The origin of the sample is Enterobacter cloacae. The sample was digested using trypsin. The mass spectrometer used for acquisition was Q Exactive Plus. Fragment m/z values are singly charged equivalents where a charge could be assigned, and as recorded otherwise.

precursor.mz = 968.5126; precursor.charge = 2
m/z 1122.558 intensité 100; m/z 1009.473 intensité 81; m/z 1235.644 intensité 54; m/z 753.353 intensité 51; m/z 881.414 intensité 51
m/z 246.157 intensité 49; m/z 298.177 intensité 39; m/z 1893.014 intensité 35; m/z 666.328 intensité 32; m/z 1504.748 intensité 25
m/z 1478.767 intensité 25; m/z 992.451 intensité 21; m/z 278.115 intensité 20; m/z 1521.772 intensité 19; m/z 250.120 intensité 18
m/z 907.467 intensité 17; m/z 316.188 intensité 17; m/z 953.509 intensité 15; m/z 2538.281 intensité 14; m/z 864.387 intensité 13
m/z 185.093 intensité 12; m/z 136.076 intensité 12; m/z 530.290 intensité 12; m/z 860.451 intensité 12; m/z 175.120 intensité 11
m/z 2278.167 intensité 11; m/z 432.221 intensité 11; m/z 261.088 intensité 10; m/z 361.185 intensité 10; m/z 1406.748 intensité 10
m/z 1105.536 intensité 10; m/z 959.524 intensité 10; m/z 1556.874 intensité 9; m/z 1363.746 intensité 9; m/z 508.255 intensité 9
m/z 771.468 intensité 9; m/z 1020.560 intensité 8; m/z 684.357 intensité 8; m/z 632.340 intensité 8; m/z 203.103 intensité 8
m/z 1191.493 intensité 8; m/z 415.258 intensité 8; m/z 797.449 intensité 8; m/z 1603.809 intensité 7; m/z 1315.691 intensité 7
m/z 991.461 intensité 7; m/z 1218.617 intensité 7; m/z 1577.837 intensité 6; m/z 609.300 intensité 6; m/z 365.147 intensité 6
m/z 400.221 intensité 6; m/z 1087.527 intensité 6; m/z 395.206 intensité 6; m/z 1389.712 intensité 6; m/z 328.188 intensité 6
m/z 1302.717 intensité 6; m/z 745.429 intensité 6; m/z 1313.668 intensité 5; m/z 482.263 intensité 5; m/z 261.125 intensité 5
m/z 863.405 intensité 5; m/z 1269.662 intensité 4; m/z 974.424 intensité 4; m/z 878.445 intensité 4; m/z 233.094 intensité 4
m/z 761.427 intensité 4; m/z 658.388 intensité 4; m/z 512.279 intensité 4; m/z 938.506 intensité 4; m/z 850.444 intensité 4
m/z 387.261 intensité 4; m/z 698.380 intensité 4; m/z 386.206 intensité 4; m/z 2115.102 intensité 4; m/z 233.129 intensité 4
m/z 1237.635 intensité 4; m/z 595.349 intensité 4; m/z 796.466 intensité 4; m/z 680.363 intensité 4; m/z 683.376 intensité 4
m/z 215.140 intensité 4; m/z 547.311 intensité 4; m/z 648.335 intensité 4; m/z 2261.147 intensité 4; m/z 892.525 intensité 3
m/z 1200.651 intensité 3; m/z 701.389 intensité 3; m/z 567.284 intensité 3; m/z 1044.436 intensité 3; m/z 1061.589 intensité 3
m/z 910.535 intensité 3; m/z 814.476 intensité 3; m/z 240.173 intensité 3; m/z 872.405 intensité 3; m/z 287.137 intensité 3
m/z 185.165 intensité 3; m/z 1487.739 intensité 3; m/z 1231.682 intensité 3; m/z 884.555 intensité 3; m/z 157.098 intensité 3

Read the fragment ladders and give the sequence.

The precursor is at m/z 968.5126, its charge is 2+, and its neutral mass is 1935.011 Da.

y ions read from the C-terminal end; the starting point is water plus a proton (19.018):
y1 175.120: +156.102 = R
y2 246.157: +71.037 = A
y3 361.185: +115.028 = D
y4 508.255: +147.070 = F
y5 609.300: +101.045 = T
y6 666.328: +57.028 = G
y7 753.353: +87.025 = S
y8 881.414: +128.061 = Q
y9 1009.473: +128.059 = Q
y10 1122.558: +113.085 = L/I
y11 1235.644: +113.086 = L/I
y12 1406.748: +171.104 = K(+43.01)
y13 1521.772: +115.024 = D
The whole peptide (MH+) lies 414.25 above the last y ion, matching an unread stretch

b ladder as read from the N-terminus, with a proton (1.007) as the base:
b2 203.103: +202.096 = a gap, perhaps A + M, or T + T
b3 316.188: +113.085 = L/I
b4 415.258: +99.070 = V
b5 530.290: +115.032 = D
b6 701.389: +171.099 = K(+43.01)
b7 814.476: +113.087 = L/I

That gives [202.096 Da]LVDK[Carbamyl]LLQQSGTFDAR; these steps do not settle the rest. Each L may be isoleucine.

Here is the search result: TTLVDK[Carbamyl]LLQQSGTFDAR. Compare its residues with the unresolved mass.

The gap of 202.096 is TT, calculated 202.095.
The peptide's calculated mass is 1935.006 Da.

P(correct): 0.90
Assigned peaks:
| m/z | ion |
|---|---|
| 1122.558 | y10 |
| 1009.473 | y9 |
| 1235.644 | y11 |
| 753.353 | y7 |
| 881.414 | y8 |
| 246.157 | y2 |
| 298.177 | b3-H2O |
| 666.328 | y6 |
| 1504.748 | y13-NH3 |
| 992.451 | y9-NH3 |
| 1521.772 | y13 |
| 316.188 | b3 |
| 864.387 | y8-NH3 |
| 185.093 | b2-H2O |
| 530.290 | b5 |
| 175.120 | y1 |
| 361.185 | y3 |
| 1406.748 | y12 |
| 1105.536 | y10-NH3 |
| 508.255 | y4 |
| 684.357 | b6-NH3 |
| 203.103 | b2 |
| 415.258 | b4 |
| 797.449 | b7-NH3 |
| 1603.809 | y14-NH3 |
| 991.461 | y9-H2O |
| 1218.617 | y11-NH3 |
| 609.300 | y5 |
| 400.221 | int(DK[Carbamyl]L) |
| 1389.712 | y12-NH3 |
| 328.188 | int(LVD) |
| 863.405 | y8-H2O |
| 512.279 | b5-H2O |
| 387.261 | a4 |
| 386.206 | int(VDK[Carbamyl]) |
| 796.466 | b7-H2O |
| 683.376 | b6-H2O |
| 215.140 | int(TL) |
| 701.389 | b6 |
| 910.535 | b8-NH3 |
| 814.476 | b7 |
| 287.137 | int(DK[Carbamyl]) |